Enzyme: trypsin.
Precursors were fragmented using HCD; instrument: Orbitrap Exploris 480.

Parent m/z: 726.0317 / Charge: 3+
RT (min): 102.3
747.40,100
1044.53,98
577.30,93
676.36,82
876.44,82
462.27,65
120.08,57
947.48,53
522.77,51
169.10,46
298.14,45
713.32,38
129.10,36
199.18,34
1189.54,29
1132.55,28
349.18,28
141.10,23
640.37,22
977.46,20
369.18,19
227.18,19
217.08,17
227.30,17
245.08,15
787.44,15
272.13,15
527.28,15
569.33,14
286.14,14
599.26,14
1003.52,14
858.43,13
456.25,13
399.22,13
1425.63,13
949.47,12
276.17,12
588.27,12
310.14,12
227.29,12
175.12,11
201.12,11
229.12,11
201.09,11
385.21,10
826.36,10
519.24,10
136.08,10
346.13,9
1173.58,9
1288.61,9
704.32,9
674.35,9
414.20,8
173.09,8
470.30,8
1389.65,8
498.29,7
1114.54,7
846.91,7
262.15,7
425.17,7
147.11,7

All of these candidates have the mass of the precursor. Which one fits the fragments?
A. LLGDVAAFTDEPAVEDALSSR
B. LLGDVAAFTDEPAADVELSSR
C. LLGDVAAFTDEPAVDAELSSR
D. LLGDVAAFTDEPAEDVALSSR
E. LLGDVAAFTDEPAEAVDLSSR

Option: E; peptide: LLGDVAAFTDEPAEAVDLSSR.

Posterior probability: 99%
Fragment matches: y1 175.12 | y2 262.15 | y3 349.18 | y4 462.27 | y5 577.30 | y6 676.36 | y7 747.40 | y8 876.44 | y9 947.48 | y10 1044.53 | y10++ 522.77 | y11 1173.58 | y12 1288.61 | y13 1389.65 | b2 227.18 | b4 399.22 | b5 498.29 | b6 569.33 | b7 640.37 | b8 787.44 | b10 1003.52 | b11 1132.55 | y8-H2O 858.43 | b11-H2O 1114.54 | a2 199.18 | a5 470.30 | int(PA-CO) 141.10 | int(PA) 169.10 | int(AE-CO) 173.09 | int(AE) 201.09 | int(LS) 201.12 | int(TD) 217.08 | int(DL) 229.12 | int(DE) 245.08 | int(GDV) 272.13 | int(LGD) 286.14 | int(EPA) 298.14 | int(TDE) 346.13 | int(PAEA) 369.18 | int(LGDV) 385.21 | imm. F 120.08